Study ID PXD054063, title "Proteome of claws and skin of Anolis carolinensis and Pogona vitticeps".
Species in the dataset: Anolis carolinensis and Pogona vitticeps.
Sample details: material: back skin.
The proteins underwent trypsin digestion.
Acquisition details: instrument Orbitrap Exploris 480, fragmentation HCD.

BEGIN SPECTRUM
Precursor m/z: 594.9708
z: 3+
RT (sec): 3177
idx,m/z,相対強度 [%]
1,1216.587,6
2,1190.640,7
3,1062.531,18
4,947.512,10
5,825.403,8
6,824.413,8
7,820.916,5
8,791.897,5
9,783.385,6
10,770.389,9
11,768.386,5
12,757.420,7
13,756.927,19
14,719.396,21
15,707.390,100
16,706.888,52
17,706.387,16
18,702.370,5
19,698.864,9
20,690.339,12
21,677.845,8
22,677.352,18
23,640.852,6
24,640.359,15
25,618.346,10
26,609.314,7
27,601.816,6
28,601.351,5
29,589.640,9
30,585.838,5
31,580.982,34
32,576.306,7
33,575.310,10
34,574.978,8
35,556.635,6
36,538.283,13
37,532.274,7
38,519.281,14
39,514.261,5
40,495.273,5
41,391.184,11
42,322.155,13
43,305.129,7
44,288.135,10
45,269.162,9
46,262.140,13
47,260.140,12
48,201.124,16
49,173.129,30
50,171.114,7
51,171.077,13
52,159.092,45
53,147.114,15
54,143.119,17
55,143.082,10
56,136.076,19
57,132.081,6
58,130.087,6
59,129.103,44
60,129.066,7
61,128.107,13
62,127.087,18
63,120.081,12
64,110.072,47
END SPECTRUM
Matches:
#1 [+43.0058]-VTWYKDDITVKEDK (70%)
#2 VTWYK[+43.0058]DDITVKEDK (10%)
The fragments leave the site open.
Measured neutral mass: 1781.891 Da
Assignments, taking the likeliest candidate:
159.092: immonium W
129.103: y1-H2O
719.396: y6
136.076: immonium Y
1062.531: y9
677.352: y11++
147.114: y1
519.281: y4
262.140: y2
260.140: y4++
391.184: y3
618.346: y5
947.512: y8
143.082: b1
770.389: y12++
1190.640: y10
130.087: y1-NH3
702.370: y6-NH3
820.916: y13++